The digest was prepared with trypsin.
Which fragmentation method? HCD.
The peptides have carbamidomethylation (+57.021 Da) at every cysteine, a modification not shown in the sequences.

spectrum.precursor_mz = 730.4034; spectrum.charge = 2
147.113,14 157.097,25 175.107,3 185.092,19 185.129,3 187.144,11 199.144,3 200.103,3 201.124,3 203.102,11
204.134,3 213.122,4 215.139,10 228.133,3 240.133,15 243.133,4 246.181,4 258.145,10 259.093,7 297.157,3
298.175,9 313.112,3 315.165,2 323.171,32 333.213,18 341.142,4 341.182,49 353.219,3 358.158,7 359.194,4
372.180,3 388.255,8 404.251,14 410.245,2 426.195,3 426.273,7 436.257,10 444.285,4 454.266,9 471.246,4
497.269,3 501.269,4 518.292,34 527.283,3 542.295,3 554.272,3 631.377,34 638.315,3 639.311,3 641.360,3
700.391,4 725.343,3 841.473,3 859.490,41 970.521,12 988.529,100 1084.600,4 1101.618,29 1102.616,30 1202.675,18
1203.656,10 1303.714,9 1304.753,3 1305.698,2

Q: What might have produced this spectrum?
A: GVTTIEEVLNASVK [confident, 99%]

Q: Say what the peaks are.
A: y1 = 147.113, b2 = 157.097, int(TT-28) = 175.107, int(TT-18) = 185.092, int(TI-28) = 187.144, int(VT) = 201.124, int(TT) = 203.102, int(TI) = 215.139, int(LN) = 228.133, b3-18 = 240.133, int(IE) = 243.133, y2 = 246.181, b3 = 258.145, int(EE) = 259.093, y3 = 333.213, b4-18 = 341.182, int(EEV) = 358.158, b4 = 359.194, int(IEE) = 372.180, y4 = 404.251, b5-18 = 454.266, int(IEEV) = 471.246, y5-17 = 501.269, y5 = 518.292, y6 = 631.377, y8-18 = 841.473, y8 = 859.490, y9-18 = 970.521, y9 = 988.529, y10-17 = 1084.600, y10 = 1101.618, y10 isotope = 1102.616, y11 = 1202.675, y12 = 1303.714